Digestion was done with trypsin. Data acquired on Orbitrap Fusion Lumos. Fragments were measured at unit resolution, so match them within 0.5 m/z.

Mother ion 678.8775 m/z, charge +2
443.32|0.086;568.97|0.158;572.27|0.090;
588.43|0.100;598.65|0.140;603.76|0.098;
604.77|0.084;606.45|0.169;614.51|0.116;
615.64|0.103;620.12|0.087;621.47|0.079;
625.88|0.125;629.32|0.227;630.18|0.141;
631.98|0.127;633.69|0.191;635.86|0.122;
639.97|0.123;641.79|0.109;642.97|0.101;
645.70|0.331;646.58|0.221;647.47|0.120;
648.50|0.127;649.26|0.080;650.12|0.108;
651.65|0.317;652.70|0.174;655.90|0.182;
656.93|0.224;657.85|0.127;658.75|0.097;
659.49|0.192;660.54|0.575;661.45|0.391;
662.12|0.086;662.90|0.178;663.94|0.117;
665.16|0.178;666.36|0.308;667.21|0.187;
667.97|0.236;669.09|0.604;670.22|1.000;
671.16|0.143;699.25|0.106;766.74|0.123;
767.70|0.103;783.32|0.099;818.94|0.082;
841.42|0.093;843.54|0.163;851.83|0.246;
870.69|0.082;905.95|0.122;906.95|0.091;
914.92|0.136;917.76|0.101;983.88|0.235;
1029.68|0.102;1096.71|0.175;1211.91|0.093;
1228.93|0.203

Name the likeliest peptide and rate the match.
KAQDAEQVLLNK
Estimated confidence: confident, 99%

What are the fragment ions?
670.22: prec-H2O++; 1228.93: y11; 1096.71: b10; 843.54: y7; 1029.68: y9; 443.32: b4; 870.69: b8

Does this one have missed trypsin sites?
1; cleavage was missed after K1.

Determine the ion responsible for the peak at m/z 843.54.
m/z 843.54: y7, the last 7 residues (EQVLLNK), charge 1+.

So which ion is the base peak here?
What appears at m/z 670.22 is prec-H2O++, namely the whole peptide after loss of water.

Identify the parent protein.
dynamin GTPase (SELMODRAFT_77824, D8QSV0), residues 515 to 526 (not unique: other genes encoding it, 1).